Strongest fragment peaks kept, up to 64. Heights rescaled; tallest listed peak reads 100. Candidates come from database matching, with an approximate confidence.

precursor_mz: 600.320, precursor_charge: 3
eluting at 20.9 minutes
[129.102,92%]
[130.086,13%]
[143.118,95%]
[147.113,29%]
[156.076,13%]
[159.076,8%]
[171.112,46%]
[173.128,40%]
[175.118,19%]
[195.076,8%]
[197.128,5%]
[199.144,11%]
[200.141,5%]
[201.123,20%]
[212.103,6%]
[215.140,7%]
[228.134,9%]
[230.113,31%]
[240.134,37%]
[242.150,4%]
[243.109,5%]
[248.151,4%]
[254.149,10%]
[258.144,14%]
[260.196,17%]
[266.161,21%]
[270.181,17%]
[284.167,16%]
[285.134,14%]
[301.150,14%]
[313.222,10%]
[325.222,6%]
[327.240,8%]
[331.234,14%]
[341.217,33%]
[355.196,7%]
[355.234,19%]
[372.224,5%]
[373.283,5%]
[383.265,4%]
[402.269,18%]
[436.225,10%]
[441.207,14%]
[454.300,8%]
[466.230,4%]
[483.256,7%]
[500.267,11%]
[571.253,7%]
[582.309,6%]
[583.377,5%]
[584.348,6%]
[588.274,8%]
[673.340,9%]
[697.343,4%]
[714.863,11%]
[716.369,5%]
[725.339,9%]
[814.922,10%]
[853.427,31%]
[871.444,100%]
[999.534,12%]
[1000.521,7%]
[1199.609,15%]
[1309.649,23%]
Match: VASLTQAEKPTNQFHK
Conf.: near certain
Also possible: none in contention
Modifications: none | Molecular formula: C79H127N23O25 | Share of listed intensity explained: 71% | Cleavages seen: 8 of 15 | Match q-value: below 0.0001 | Organism: Priestia megaterium | Observed mass: 1797.938 Da
Assignments: [(871.444, "y7"), (143.118, "a2"), (129.102, "y1-H2O"), (171.112, "b2"), (173.128, "SL-CO internal"), (240.134, "b3-H2O"), (853.427, "y7-H2O"), (230.113, "TQ internal"), (147.113, "y1"), (1309.649, "y11-H2O"), (266.161, "y2-H2O"), (201.123, "SL internal"), (1199.609, "y10"), (258.144, "b3"), (285.134, "FH internal"), (441.207, "PTNQ internal"), (301.150, "TQA internal"), (130.086, "y1-NH3"), (999.534, "y8"), (714.863, "y12 2+"), (500.267, "y8 2+"), (436.225, "y7 2+"), (814.922, "y14 2+"), (673.340, "y5"), (725.339, "PTNQFH internal"), (588.274, "PTNQF internal"), (159.076, "AS internal"), (355.196, "EKP internal"), (215.140, "LT internal"), (212.103, "TQ-H2O internal"), (197.128, "LT-H2O internal"), (243.109, "NQ internal")]

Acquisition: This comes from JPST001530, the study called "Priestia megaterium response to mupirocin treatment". Sampled organism(s): Priestia megaterium NBRC 15308 = ATCC 14581. The sample: strain: NBRC 15308 (ATCC 14581). Proteolysis was carried out with trypsin. Instrument for these spectra: Q Exactive.